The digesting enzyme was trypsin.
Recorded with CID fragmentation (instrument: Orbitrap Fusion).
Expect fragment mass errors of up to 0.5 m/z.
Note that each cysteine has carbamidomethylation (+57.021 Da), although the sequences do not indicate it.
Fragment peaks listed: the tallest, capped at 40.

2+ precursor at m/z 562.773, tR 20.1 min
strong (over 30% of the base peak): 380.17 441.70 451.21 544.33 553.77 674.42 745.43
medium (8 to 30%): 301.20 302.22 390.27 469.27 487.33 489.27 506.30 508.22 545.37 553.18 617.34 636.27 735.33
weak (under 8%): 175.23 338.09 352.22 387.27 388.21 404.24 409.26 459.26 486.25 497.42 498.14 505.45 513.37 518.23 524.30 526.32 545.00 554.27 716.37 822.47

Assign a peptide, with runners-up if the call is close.
[+42.0106]-AEHAGGAVSQR (confidence 99%)

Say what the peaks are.
- 175.23: y1+ +R
- 390.27: y3+ +SQ
- 489.27: y4+ +V
- 617.34: y6+ +GA
- 674.42: y7+ +G
- 745.43: y8+ +A
- 441.70: y9++ +H
- 506.30: y10++ +E
- 380.17: b3+ +[+42.0106]-AEH
- 451.21: b4+ +A
- 508.22: b5+ +G
- 636.27: b7+ +GA
- 735.33: b8+ +V
- 822.47: b9+ +S
- 352.22: a3+
- 553.77: prec-H2O++

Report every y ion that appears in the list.
y1, y3, y4, y6, y7, y8, y9 and y10.